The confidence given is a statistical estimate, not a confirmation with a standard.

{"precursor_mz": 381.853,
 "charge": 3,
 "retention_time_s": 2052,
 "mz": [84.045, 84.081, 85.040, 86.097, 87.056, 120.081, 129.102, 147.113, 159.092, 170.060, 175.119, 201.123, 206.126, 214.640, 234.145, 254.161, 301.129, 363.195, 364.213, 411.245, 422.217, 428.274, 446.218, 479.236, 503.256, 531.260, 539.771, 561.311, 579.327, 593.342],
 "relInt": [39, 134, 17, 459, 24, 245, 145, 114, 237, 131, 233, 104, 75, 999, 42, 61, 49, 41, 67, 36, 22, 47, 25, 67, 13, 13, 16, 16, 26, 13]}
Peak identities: 175.119 [y1], 428.274 [y3], 214.640 [y3 2+], 422.217 [y6 2+], 479.236 [y7 2+], 301.129 [b2], 411.245 [y3-NH3], 206.126 [y3-NH3 2+], 254.161 [int(PR)], 87.056 [imm. N], 159.092 [imm. W]
Leading candidate: WNNWDPRR
Estimated confidence: high, 98%
Chemical formula: C51H70N18O13; Explained intensity: 53%; Backbone bonds with an ion: 4 of 7; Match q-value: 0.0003; Protein's organism: Mus musculus; Observed mass: 1142.537 Da; Residues whose order the peaks leave open: N3-D5, P6-R7

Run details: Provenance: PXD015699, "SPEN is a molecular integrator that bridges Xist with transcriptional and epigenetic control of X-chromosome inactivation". Biological source: Mus musculus. The sample: material: nuclear extract; extract: GFP-trap immunoprecipitate. Protein digestion was performed with trypsin. Note that the data were acquired on Q Exactive HF-X with HCD fragmentation.